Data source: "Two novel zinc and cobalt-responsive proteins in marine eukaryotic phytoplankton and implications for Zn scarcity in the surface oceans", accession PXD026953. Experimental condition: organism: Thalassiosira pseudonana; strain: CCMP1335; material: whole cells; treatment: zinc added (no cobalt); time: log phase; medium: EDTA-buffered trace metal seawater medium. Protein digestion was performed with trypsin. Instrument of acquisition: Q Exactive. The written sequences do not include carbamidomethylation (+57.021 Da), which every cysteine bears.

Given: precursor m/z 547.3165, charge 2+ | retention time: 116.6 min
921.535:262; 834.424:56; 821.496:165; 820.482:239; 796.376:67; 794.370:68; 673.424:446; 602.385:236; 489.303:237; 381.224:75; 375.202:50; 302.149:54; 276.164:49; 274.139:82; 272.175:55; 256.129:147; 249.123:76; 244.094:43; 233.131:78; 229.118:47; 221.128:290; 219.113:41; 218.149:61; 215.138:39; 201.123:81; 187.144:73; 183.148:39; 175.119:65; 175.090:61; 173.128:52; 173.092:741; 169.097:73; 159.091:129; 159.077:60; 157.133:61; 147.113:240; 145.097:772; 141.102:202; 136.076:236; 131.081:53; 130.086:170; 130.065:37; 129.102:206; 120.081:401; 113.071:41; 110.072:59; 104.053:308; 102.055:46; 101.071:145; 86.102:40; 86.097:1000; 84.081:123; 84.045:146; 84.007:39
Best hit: TATFAIGTLAK (0.99)
Chemical formula: C50H84N12O15
Precursor mass error: +0.5 ppm
Share of listed intensity explained: 70%
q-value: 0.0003
Peaks accounted for: 84.081 Imm-K-NH3, 86.097 Imm-L/I, 120.081 Imm-F, 129.102 y(1)-H2O, 130.086 y(1)-NH3, 131.081 int(GT-CO), 145.097 a(2), 147.113 y(1), 159.077 int(GT), 173.092 b(2), 187.144 int(TL-CO), 201.123 y(2)-NH3, 215.138 int(TL), 218.149 y(2), 219.113 int(FA), 221.128 int(TF-CO), 249.123 int(TF), 256.129 b(3)-H2O, 274.139 b(3), 489.303 y(5), 602.385 y(6), 673.424 y(7), 820.482 y(8), 921.535 y(9)